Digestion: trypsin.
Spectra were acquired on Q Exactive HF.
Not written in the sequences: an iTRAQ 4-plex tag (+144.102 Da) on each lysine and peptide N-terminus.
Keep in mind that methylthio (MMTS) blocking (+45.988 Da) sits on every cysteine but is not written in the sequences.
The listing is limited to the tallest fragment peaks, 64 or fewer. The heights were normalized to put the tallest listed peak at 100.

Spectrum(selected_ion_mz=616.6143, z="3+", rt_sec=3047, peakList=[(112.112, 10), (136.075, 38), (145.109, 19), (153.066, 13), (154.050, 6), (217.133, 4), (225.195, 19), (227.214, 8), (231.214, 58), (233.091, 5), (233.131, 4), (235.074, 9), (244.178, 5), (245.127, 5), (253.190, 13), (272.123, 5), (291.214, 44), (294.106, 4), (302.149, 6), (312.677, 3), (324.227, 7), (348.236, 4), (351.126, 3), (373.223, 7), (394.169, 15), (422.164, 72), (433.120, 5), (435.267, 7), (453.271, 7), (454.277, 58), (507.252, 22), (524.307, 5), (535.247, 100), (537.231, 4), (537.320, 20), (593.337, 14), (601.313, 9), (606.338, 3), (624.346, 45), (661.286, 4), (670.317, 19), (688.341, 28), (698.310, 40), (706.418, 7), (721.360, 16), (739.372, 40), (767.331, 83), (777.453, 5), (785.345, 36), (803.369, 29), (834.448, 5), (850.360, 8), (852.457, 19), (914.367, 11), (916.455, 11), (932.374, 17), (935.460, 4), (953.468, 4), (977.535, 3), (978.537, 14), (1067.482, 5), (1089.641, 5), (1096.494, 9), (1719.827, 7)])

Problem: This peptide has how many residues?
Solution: Residues: 13.

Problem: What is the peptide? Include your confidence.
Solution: CGALYSM(ox)LDSM(ox)YK
Probability correct: 99%

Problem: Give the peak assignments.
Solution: 136.075: imm(Y), 145.109: tag ion, 235.074: internal SM(ox), 291.214: y1, 294.106: b1, 351.126: b2, 394.169: a3, 422.164: b3, 454.277: y2, 507.252: a4, 535.247: b4, 601.313: y3, 624.346: y4-CH4SO, 670.317: a5, 688.341: y4, 698.310: b5, 739.372: y5-CH4SO, 767.331: b6-H2O, 785.345: b6, 803.369: y5, 852.457: y6-CH4SO, 914.367: b7-H2O, 916.455: y6, 932.374: b7, 1096.494: b9-CH4SO

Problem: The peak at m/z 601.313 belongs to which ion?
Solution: m/z 601.313 represents y3, namely the last 3 residues (MYK), charge 1+.

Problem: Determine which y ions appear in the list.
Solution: y1, y2, y3, y4, y5 and y6.

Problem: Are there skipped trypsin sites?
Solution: No missed sites.